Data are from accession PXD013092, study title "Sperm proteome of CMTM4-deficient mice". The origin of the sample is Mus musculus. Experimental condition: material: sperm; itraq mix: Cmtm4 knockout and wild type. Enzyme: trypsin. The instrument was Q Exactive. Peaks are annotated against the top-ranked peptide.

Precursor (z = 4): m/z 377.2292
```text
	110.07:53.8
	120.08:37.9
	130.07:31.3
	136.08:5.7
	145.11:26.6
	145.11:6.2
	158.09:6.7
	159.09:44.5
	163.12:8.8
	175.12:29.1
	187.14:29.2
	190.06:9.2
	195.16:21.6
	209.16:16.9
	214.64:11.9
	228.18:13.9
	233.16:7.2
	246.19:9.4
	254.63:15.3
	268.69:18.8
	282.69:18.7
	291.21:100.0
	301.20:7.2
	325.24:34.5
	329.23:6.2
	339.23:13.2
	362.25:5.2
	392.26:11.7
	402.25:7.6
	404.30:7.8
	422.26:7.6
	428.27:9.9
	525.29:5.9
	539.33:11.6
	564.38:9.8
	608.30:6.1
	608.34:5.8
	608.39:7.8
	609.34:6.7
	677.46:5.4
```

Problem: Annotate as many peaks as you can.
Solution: {"y1": 291.21, "y2": 428.27, "y2++": 214.64, "b1++": 209.16, "b2": 564.38, "b2++": 282.69, "b3": 677.46, "b3++": 339.23, "y3-NH3": 525.29, "Imm-H": 110.07, "Imm-F": 120.08, "Imm-W": 159.09, "tag ion": 145.11}

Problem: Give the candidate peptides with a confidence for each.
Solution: [+144.1021]-K[+144.1021]FIWTNHK[+144.1021] (confidence 0.99)

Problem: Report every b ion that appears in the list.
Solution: b1, b2 and b3.